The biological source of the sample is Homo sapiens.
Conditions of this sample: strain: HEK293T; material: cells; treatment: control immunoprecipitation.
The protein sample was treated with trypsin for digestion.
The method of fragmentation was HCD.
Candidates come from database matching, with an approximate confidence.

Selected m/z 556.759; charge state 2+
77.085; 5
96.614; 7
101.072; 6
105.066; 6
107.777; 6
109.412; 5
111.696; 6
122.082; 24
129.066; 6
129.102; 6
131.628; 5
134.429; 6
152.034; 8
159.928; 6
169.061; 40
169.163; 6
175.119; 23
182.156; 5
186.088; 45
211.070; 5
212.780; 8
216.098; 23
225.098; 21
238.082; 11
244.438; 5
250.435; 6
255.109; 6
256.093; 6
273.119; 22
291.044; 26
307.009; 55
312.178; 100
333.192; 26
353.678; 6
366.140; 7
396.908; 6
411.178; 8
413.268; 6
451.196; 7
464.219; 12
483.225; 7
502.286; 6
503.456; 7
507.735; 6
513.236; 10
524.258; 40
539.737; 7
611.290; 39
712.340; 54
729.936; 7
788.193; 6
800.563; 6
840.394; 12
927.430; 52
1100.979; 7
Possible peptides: {"GQSQTSPDHR": "99%"}
PTMs: none | Protein match: Serine/arginine repetitive matrix protein 2 (SRRM2, Q9UQ35) | Residues: 1059-1068 | Organism: Homo sapiens
Fragment annotation: 101.072 immonium Q | 169.061 b2-NH3 | 175.119 y1 | 186.088 b2 | 216.098 internal QS | 255.109 b3-H2O | 256.093 b3-NH3 | 273.119 b3 | 312.178 y2 | 464.219 y8^2 | 524.258 y4 | 611.290 y5 | 712.340 y6 | 840.394 y7 | 927.430 y8